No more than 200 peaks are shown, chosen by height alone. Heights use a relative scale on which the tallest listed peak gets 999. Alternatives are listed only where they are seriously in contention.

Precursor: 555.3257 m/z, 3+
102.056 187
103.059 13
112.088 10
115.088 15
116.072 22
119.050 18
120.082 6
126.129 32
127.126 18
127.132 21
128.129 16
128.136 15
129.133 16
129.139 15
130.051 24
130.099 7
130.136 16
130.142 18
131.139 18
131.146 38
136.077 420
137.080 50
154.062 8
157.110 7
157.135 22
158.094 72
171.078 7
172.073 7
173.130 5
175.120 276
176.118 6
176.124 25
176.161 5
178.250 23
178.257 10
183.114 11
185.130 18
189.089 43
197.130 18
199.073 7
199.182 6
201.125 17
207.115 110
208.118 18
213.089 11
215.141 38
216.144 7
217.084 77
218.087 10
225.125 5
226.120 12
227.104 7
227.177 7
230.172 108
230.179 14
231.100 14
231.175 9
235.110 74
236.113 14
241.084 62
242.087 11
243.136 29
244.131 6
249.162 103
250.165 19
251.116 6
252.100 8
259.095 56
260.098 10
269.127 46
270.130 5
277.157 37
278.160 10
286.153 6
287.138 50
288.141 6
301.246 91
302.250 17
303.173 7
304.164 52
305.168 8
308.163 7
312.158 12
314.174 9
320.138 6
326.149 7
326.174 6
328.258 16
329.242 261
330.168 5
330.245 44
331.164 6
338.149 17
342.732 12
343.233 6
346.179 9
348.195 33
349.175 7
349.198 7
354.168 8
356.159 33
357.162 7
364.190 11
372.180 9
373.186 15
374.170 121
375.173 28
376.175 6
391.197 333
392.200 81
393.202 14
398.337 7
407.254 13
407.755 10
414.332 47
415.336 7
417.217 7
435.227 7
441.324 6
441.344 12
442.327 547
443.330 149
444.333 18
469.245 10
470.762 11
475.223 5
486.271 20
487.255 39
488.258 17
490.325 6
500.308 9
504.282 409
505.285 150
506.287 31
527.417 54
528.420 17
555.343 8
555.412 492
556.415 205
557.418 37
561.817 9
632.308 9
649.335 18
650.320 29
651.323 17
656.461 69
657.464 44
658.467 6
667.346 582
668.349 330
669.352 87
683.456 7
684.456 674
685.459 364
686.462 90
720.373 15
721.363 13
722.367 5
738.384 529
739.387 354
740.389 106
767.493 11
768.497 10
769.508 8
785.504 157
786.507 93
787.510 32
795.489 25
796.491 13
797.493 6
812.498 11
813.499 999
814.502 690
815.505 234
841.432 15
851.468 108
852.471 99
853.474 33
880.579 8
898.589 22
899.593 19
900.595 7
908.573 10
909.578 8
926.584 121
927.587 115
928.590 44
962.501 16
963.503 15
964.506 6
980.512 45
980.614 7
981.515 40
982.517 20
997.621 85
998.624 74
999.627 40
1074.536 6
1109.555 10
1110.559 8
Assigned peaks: y1 175.12, y2 304.16, y3 391.20, y4 504.28, y5 667.35, y6 738.38, y7 851.47, y8 980.51, y9 1109.56, b1 329.24, b2 442.33, b4 684.46, b5 813.50, b6 926.58, b7 997.62, y1-H2O 157.11, y1-NH3 158.09, y2-H2O 286.15, y2-NH3 287.14, y3-H2O 373.19, y3-NH3 374.17, y4-H2O 486.27, y4-NH3 487.26, y4-NH3^2 244.13, y5-H2O 649.34, y5-NH3 650.32, y6-H2O 720.37, y6-NH3 721.36, y8-H2O 962.50, b5-H2O 795.49, b6-H2O 908.57, a1 301.25, a2 414.33, a3 527.42, a4 656.46, a5 785.50, a6 898.59, LA-CO internal 157.14, LS-CO internal 173.13, LS-H2O internal 183.11, LA internal 185.13, SE-CO internal 189.09, SE-H2O internal 199.07, LL-CO internal 199.18, LS internal 201.13, AY-CO internal 207.12, LE-CO internal 215.14, SE internal 217.08, LE-H2O internal 225.13, LL internal 227.18, EE-CO internal 231.10, AY internal 235.11, EE-H2O internal 241.08, LE internal 243.14, YL-CO internal 249.16, EE internal 259.10, YL internal 277.16, LSE-H2O internal 312.16, ELA internal 314.17, LSE internal 330.17, YLS-H2O internal 346.18, LAY internal 348.20, LEE-H2O internal 354.17, YLS internal 364.19, LEE internal 372.18, AYLS internal 435.23, immonium E 102.06, immonium R-NH3 112.09, immonium Y 136.08, cleaved tag 230.17, reporter 126.13, reporter 127.13, reporter 127.13, reporter 128.13, reporter 128.14, reporter 129.13, reporter 129.14, reporter 130.14, reporter 130.14, reporter 131.14, reporter 131.15, immonium E 13C 103.06, immonium Y 13C 137.08, y1 13C 176.12, AY-CO internal 13C 208.12, LE-CO internal 13C 216.14, SE internal 13C 218.09, cleaved tag 13C 231.18, AY internal 13C 236.11, EE-H2O internal 13C 242.09, YL-CO internal 13C 250.17, EE internal 13C 260.10, YL internal 13C 278.16, y2-NH3 13C 288.14, a1 13C 302.25, y2 13C 305.17, b1 13C 330.25, LAY internal 13C 349.20, y3-NH3 13C 375.17, y3-NH3 13C2 376.18, y3 13C 392.20, y3 13C2 393.20, a2 13C 415.34, b2 13C 443.33, b2 13C2 444.33, y4-NH3 13C 488.26, y4 13C 505.29, y4 13C2 506.29, a3 13C 528.42, y5-NH3 13C 651.32, a4 13C 657.46, a4 13C2 658.47, y5 13C 668.35, y5 13C2 669.35, b4 13C 685.46, b4 13C2 686.46, y6-NH3 13C 722.37, y6 13C 739.39, y6 13C2 740.39, a5 13C 786.51, a5 13C2 787.51, b5-H2O 13C 796.49, b5-H2O 13C2 797.49, b5 13C 814.50, b5 13C2 815.51, y7 13C 852.47, y7 13C2 853.47, a6 13C 899.59, a6 13C2 900.60, b6-H2O 13C 909.58, b6 13C 927.59, b6 13C2 928.59, y8-H2O 13C 963.50, y8-H2O 13C2 964.51, y8 13C 981.52, y8 13C2 982.52, b7 13C 998.62, b7 13C2 999.63, y9 13C 1110.56
Candidate sequences:
1. (+229.16)-VLLEELAYLSER	confident
Modifications: a TMT 6/10/11-plex tag on the N-terminus | Molecular formula: C73[13C]4H127N16[15N]O23 | Theoretical neutral mass: 1662.9395 Da | Protein's organism: Desulfitobacterium hafniense | Order not fixed by the main ion series: none

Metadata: organism=Desulfitobacterium hafniense DCB-2. Sample details: strain: DCB-2; material: cells; extract: OFF-Gel peptide fraction; fraction: 01. Cleaved with trypsin. The mass spectrometer used was Orbitrap Fusion Lumos, with HCD as the fragmentation method.